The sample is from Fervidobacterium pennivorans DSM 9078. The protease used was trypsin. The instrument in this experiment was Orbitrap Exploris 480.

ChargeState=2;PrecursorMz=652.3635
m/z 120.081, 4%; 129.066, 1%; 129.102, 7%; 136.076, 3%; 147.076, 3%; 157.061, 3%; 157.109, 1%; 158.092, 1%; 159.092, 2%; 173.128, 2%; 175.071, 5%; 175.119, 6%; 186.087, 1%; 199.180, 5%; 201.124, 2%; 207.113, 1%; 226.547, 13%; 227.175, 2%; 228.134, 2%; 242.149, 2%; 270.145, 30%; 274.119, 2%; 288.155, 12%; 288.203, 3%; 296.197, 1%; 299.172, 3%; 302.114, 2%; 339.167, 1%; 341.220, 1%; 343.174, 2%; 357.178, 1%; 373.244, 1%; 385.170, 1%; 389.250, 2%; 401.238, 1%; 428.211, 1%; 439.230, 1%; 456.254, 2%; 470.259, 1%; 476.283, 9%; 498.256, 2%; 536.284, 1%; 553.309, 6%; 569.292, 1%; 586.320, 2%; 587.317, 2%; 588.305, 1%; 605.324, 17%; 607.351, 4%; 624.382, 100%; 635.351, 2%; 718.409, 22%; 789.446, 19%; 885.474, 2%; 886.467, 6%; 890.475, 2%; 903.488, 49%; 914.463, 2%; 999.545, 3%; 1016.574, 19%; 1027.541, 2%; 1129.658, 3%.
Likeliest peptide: SSLLNALESTLR
Match probability: 99%
PTMs: none
Monoisotopic mass: 1302.7143 Da
Cleavages seen: 10 of 11
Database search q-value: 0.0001
Taxon: Fervidobacterium pennivorans
Order not shown by the fragments: none
Annotated peaks:
- y_1, 175.119
- y_2, 288.203
- y_3, 389.250
- y_4, 476.283
- y_5, 605.324
- y_6, 718.409
- y_7, 789.446
- y_8, 903.488
- y_9, 1016.574
- y_10, 1129.658
- b_2, 175.071
- b_3, 288.155
- b_4, 401.238
- b_6, 586.320
- y_1-H2O, 157.109
- y_1-NH3, 158.092
- y_5-H2O, 587.317
- y_8-H2O, 885.474
- y_8-NH3, 886.467
- y_9-NH3, 999.545
- b_2-H2O, 157.061
- b_3-H2O, 270.145
- b_5-NH3, 498.256
- b_6-NH3, 569.292
- a_2, 147.076
- a_4, 373.244
- int. SL-CO, 173.128
- int. NA, 186.087
- int. LL-CO, 199.180
- int. SL, 201.124
- int. LL, 227.175
- int. LN, 228.134
- int. LNA, 299.172
- int. LLN, 341.220
- int. NALE, 428.211